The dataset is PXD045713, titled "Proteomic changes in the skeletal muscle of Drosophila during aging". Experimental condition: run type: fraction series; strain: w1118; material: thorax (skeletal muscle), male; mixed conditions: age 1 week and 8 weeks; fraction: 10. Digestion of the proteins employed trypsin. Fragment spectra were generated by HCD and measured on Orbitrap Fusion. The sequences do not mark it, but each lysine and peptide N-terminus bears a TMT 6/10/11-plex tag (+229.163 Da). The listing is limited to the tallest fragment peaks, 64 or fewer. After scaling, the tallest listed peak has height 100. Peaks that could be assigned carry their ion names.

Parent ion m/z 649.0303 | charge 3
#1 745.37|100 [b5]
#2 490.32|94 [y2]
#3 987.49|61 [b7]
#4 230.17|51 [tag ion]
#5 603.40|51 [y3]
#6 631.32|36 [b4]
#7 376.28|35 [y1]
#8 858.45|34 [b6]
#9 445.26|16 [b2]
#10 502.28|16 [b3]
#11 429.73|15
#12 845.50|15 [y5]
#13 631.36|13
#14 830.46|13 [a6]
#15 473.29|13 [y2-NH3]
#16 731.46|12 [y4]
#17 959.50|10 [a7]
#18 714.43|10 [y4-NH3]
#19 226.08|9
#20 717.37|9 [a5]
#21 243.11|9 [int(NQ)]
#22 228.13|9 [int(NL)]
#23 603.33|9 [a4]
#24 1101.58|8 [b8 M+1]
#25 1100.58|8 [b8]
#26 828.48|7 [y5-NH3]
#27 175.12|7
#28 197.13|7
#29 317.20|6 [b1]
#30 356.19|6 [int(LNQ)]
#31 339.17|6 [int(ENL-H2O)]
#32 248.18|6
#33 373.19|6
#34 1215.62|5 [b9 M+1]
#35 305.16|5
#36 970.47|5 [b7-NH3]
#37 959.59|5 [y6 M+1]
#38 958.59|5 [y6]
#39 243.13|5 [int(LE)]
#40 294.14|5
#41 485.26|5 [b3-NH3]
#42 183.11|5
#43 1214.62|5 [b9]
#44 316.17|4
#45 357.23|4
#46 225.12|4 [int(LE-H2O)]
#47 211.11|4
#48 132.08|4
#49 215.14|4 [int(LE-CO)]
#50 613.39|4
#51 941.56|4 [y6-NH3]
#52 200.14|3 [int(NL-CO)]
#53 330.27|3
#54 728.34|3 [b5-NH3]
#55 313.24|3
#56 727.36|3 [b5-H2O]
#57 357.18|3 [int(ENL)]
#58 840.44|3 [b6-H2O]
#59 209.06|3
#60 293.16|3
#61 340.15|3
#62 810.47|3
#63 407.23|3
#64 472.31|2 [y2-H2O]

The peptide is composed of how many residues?
Residue count: 13.

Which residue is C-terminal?
Residue: lysine (K).

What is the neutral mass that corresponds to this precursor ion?
Subtract 1.00728 from the m/z and multiply the result by 3: 1944.069 Da.

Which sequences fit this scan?
SQGENLELNQLNK
Match probability: 99%

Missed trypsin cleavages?
Zero.

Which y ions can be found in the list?
y1, y2, y3, y4, y5 and y6.

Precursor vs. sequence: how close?
With a calculated m/z of 649.0300, the error comes to +0.4 ppm.

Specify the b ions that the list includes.
b1, b2, b3, b4, b5, b6, b7, b8 and b9.